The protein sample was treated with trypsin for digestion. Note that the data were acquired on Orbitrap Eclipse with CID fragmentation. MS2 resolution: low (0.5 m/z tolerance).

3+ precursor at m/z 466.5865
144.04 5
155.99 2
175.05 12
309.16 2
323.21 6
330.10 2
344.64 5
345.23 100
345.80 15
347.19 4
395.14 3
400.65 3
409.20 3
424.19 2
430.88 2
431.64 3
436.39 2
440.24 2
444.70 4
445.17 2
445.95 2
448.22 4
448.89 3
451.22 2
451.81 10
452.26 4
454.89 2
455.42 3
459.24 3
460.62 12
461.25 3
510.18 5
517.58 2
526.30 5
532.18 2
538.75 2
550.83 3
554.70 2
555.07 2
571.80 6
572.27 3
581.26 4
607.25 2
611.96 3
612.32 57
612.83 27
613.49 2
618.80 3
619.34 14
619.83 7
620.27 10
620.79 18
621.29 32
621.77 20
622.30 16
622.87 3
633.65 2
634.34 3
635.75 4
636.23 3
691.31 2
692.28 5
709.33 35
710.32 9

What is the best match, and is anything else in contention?
(tmtpro)-RIDQAYGDR (near certain)

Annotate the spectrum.
175.05 y_1, 347.19 y_3, 510.18 y_4, 581.26 y_5, 709.33 y_6, 461.25 b_1, 345.23 b_3++, 612.32 b_8++, 710.32 y_6 iso1

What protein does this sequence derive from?
Glycine dehydrogenase (decarboxylating) (gcvP, A0A291Q3R1), residues 940 to 948.

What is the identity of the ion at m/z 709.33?
Assignment for m/z 709.33: y_6, i.e. the last 6 residues (QAYGDR), charge 1+.